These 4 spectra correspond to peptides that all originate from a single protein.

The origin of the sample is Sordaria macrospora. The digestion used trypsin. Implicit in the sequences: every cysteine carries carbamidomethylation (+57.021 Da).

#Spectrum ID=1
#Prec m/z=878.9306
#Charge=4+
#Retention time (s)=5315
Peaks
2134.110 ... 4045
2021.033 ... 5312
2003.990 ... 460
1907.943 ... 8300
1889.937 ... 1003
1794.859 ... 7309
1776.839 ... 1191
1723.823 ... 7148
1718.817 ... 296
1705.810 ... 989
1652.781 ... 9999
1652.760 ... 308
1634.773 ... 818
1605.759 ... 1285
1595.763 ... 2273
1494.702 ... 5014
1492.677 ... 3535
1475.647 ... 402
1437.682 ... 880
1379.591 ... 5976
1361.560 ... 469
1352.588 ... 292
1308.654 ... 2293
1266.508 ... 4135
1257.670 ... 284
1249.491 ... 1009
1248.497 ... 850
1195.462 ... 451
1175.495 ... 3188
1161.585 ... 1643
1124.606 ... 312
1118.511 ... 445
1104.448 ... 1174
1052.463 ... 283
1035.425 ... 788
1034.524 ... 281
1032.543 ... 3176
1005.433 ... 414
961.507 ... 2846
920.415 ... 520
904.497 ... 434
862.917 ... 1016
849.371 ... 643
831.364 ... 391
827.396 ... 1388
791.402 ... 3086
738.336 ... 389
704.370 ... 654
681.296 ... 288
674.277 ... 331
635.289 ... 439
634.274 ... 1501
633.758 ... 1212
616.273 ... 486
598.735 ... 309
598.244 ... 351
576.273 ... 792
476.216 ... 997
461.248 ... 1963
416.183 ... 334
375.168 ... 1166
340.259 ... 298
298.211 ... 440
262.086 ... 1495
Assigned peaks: 461.248 y4, 576.273 y5 +D, 704.370 y6 +K, 791.402 y7 +S, 961.507 y9 +GI, 1032.543 y10 +A, 1161.585 y11 +E, 1308.654 y12 +F, 1437.682 y13 +E, 1494.702 y14 +G, 1595.763 y15 +T, 1652.781 y16 +G, 1723.823 y17 +A, 1794.859 y18 +A, 1907.943 y19 +I, 2021.033 y20 +I, 2134.110 y21 +L, 262.086 b2 +NM(ox), 375.168 b3 +I, 476.216 b4 +T, 849.371 b8, 920.415 b9 +A, 1195.462 b11 +DC, 1266.508 b12 +A, 1379.591 b13 +I, 1492.677 b14 +L, 1605.759 b15 +I, 1634.773 y16-H2O, 1705.810 y17-H2O, 1776.839 y18-H2O, 1889.937 y19-H2O, 2003.990 y20-NH3, 616.273 b6-H2O, 831.364 b8-H2O, 1248.497 b12-H2O, 1249.491 b12-NH3, 1475.647 b14-NH3, 298.211 internal AIL, 340.259 internal ILI
Ranking:
#1 NM(ox)ITGTSQADCAILIIAAGTGEFEAGISKDGQTR | 0.98

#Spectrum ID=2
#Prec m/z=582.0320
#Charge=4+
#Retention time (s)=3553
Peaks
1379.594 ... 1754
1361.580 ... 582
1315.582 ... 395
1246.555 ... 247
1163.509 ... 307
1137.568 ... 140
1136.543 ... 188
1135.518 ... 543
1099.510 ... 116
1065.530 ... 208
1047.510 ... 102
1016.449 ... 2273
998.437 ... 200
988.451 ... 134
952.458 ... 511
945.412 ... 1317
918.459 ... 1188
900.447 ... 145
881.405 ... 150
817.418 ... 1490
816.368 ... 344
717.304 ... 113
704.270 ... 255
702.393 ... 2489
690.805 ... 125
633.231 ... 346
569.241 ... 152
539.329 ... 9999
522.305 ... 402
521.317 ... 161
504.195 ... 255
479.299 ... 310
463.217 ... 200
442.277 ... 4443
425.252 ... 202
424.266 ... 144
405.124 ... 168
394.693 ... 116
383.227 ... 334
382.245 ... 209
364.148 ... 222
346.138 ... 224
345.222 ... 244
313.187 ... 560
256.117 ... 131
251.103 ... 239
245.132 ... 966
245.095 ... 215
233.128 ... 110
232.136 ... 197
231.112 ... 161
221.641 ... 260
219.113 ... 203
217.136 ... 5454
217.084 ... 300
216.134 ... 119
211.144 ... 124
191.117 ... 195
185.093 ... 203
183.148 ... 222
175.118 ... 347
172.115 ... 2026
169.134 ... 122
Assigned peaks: 175.118 y1 +R, 232.136 y2 +G, 345.222 y3 +L, 442.277 y4 +P, 221.641 y4^2, 539.329 y5 +P, 702.393 y6 +Y, 817.418 y7 +D, 918.459 y8 +T, 1065.530 y9 +F, 245.132 b2 +MI, 424.266 y4-H2O, 425.252 y4-NH3, 522.305 y5-NH3, 900.447 y8-H2O, 217.136 a2, 183.148 internal IP-CO, 185.093 internal PS, 191.117 internal AF-CO, 211.144 internal IP, 216.134 internal SK, 219.113 internal AF, 245.095 internal PM(ox), 313.187 internal PSK, 346.138 internal FTD-H2O, 364.148 internal FTD, 405.124 internal PM(ox)C, 504.195 internal PM(ox)CV, 633.231 internal PM(ox)CVE, 704.270 internal PM(ox)CVEA, 717.304 internal PSKPM(ox)C
Ranking:
#1 MIPSKPM(ox)CVEAFTDYPPLGR | 0.95

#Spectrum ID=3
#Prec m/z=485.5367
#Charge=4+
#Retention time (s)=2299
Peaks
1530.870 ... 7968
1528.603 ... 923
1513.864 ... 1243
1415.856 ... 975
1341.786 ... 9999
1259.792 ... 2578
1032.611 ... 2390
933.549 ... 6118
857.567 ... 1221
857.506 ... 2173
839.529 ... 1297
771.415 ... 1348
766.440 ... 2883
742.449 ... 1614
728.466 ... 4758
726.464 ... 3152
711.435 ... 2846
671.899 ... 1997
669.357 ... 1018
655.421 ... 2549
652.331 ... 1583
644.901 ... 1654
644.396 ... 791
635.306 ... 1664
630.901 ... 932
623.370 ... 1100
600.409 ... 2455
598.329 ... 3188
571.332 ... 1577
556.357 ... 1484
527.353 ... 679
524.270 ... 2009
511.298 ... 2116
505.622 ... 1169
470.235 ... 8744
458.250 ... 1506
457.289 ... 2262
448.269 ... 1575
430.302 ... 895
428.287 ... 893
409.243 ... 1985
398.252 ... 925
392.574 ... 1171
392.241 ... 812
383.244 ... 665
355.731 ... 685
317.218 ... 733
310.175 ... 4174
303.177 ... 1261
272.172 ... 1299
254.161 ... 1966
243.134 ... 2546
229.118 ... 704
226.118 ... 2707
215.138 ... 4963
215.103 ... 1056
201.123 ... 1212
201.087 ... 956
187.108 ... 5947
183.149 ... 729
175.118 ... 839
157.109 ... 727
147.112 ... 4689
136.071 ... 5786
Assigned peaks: 147.112 y1 +K, 310.175 y2 +Y, 409.243 y3 +V, 524.270 y4 +D, 652.331 y5 +Q, 1341.786 y11, 254.161 b2 +RP, 470.235 b4 +TD, 598.329 b5 +K, 392.241 b10^3, 644.396 b11^2 +L, 1415.856 b12 +Q, 1530.870 b13 +D, 635.306 y5-NH3, 392.574 b10^3 M+1
Ranking:
#1 RPTDKPLRLPLQDVYK | 0.90
Likely co-fragmented peptide: LEQGLLAVK (2+, m/z 485.80): 243.134 b2, 317.218 y3, 430.302 y4, 600.409 y6, 728.466 y7, 857.506 y8

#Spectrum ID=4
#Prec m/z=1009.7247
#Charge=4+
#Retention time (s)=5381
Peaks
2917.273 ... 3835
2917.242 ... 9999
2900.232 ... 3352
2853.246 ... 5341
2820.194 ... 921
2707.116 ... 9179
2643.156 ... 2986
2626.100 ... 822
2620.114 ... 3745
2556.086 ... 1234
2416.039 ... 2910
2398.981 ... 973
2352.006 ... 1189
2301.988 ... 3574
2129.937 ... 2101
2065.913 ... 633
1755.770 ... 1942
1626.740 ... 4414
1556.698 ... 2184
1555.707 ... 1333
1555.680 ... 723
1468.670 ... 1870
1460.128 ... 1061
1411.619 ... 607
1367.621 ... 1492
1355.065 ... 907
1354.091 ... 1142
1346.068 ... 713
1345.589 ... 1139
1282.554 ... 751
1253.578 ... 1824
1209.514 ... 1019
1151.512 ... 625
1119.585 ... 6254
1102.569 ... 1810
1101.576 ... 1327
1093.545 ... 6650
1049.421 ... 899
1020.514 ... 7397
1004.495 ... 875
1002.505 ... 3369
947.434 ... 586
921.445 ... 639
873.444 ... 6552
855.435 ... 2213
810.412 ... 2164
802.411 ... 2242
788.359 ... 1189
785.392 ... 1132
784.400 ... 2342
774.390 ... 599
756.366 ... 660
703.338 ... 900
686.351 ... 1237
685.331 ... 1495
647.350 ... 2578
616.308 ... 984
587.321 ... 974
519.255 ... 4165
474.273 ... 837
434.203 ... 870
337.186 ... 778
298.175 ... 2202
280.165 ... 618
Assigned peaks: 519.255 y4, 647.350 y5 +K, 810.412 y6 +Y, 1093.545 y8 +PW, 1253.578 y9 +C, 1367.621 y10 +N, 1468.670 y11 +T, 1555.707 y12 +S, 1626.740 y13 +A, 1755.770 y14 +E, 2129.937 y17 +NM(ox)L, 2301.988 y19 +GD, 1151.512 y19^2, 2416.039 y20 +N, 2620.114 y22 +GF, 2707.116 y23 +S, 1354.091 y23^2, 2820.194 y24 +I, 2917.273 y25 +P, 434.203 b4, 703.338 b7 +PAT, 802.411 b8 +V, 873.444 b9 +A, 1020.514 b10 +F, 1119.585 b11 +V, 2398.981 y20-NH3, 2643.156 y23-CH4SO, 2900.232 y25-NH3, 685.331 b7-H2O, 784.400 b8-H2O, 785.392 b8-NH3, 855.435 b9-H2O, 1002.505 b10-H2O, 1101.576 b11-H2O, 1102.569 b11-NH3, 280.165 internal PIS-H2O, 298.175 internal PIS, 587.321 internal PATVAF, 616.308 internal PISGFN, 1556.698 y12 M+1
Ranking:
#1 VGYNPATVAFVPISGFNGDNM(ox)LEASTNCPWYKGWEK | 0.99

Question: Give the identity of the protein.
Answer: Elongation factor 1-alpha (TEF, Q09069).

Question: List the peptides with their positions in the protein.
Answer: NMITGTSQADCAILIIAAGTGEFEAGISKDGQTR (102-135), VGYNPATVAFVPISGFNGDNMLEASTNCPWYKGWEK (180-215), RPTDKPLRLPLQDVYK (239-254), MIPSKPMCVEAFTDYPPLGR (403-422).

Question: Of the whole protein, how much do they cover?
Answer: 106 of the 460 residues, or 23%.